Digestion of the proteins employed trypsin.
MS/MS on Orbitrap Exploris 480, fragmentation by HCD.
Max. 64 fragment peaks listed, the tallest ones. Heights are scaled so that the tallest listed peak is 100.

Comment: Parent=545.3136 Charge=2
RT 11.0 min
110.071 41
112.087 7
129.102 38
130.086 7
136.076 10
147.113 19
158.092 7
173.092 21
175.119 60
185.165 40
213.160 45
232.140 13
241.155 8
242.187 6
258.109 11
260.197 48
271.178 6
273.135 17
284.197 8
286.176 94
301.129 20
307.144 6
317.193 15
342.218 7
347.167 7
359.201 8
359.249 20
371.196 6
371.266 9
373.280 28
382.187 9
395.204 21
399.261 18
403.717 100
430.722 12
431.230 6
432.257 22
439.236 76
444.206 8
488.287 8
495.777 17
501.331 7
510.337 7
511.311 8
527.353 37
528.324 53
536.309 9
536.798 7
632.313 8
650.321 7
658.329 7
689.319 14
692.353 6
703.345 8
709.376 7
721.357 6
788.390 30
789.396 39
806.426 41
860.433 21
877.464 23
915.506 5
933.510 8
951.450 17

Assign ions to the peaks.
* 175.119 = y1 +R
* 709.376 = y6
* 806.426 = y7 +P
* 403.717 = y7 2+
* 877.464 = y8 +A
* 439.236 = y8 2+
* 495.777 = y9 2+ +I
* 213.160 = b2 +VI
* 284.197 = b3 +A
* 915.506 = b9
* 158.092 = y1-NH3
* 692.353 = y6-NH3
* 789.396 = y7-NH3
* 395.204 = y7-NH3 2+
* 860.433 = y8-NH3
* 430.722 = y8-NH3 2+
* 185.165 = a2
* 536.309 = precursor-H2O 2+
* 536.798 = precursor-NH3 2+
* 632.313 = PGSAYR internal
* 112.087 = imm(R-NH3)
* 136.076 = imm(Y)

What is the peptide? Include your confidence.
VIAPGSAYRR
Probability: 99%
Could also be: -
Probably co-isolated: HYVLNDDGR (2+, m/z 544.76): y2 232.140, b2 301.129, y3 347.167, y6 689.319, y7 788.390, y8 951.450